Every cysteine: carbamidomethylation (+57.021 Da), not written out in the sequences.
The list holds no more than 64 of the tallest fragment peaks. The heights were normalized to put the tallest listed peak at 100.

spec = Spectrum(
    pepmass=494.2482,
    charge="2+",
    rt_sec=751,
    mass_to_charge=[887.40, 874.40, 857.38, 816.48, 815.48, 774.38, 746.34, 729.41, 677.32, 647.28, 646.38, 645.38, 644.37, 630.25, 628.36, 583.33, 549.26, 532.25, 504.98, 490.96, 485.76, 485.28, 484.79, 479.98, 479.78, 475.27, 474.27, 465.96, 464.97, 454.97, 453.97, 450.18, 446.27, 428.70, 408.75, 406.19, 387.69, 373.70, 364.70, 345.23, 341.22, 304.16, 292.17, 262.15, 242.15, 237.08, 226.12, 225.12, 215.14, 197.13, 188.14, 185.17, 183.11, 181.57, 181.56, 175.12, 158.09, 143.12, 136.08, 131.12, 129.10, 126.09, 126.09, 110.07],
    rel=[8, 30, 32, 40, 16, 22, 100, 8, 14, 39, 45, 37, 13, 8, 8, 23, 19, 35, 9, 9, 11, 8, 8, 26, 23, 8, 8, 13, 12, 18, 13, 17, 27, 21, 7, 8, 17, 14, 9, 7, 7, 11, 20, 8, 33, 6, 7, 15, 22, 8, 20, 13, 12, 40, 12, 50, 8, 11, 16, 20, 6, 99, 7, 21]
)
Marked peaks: y1-NH3 at 158.09 | y1 at 175.12 | b2-NH3 at 225.12 | b2 at 242.15 | y2 at 304.16 | b3 at 341.22 | y7-H2O 2+ at 428.70 | y4 at 532.25 | y5-NH3 at 630.25 | y5 at 647.28 | y6 at 746.34 | y7-NH3 at 857.38 | y7 at 874.40
Sequences that fit: {"IQVDNNER": "near certain, 99%"}
Error: +3.8 ppm
Explained intensity: 31%
Bonds covered: 6 of 7
Protein's organism: Saccharomyces cerevisiae
Measured neutral mass: 986.482 Da

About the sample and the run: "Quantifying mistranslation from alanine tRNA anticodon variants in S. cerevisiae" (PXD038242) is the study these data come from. The specimen is from Saccharomyces cerevisiae. The study measures how much alanine is wrongly incorporated into yeast proteins when cells express one of 57 alanine tRNAs with altered anticodons. Each strain carries a single-copy plasmid with one tRNA variant under doxycycline induction, and the proteome is analysed by LC-MS/MS to detect substitutions of the codon-specified amino acid by alanine. Sample conditions: material: cells; medium: medium lacking leucine and uracil. Protein cleavage by trypsin. How were the spectra acquired? On Orbitrap Eclipse, using HCD.